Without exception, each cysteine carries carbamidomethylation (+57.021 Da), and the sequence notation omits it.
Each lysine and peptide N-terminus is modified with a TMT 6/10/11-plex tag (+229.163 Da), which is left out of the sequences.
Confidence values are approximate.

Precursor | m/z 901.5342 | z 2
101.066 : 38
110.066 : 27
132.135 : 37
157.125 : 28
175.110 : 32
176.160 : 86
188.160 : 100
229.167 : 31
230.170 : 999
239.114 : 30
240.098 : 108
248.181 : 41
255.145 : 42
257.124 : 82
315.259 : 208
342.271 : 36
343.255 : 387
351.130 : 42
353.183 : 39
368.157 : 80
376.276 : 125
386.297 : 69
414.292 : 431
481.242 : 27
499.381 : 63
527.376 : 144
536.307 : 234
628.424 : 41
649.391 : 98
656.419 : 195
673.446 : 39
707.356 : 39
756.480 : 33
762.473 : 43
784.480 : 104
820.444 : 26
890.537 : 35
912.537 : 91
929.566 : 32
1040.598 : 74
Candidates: {"LALEQQQLICK": 0.99}
PTMs: only the fixed ones
Precursor mass error: +0.1 ppm
Matched intensity: 78%
Cleavages seen: 10 of 10
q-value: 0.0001
Protein's organism: Homo sapiens
Neutral mass: 1801.054 Da
Order taken from the database: none
Peak annotations: intact tag at 230.170; b2 at 414.292; b1 at 343.255; y2 at 536.307; a1 at 315.259; b4 at 656.419; b3 at 527.376; y1 at 376.276; b5 at 784.480; y3 at 649.391; b6 at 912.537; internal-QQ at 257.124; b7 at 1040.598; a2 at 386.297; a3 at 499.381; y4 at 762.473; a4 at 628.424; y5 at 890.537; a5 at 756.480

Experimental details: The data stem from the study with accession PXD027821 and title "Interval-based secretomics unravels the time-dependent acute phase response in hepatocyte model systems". Taxon: Homo sapiens. Experimental condition: material: secretome (cell culture supernatant). Protease used: trypsin. The spectra were recorded on Q Exactive.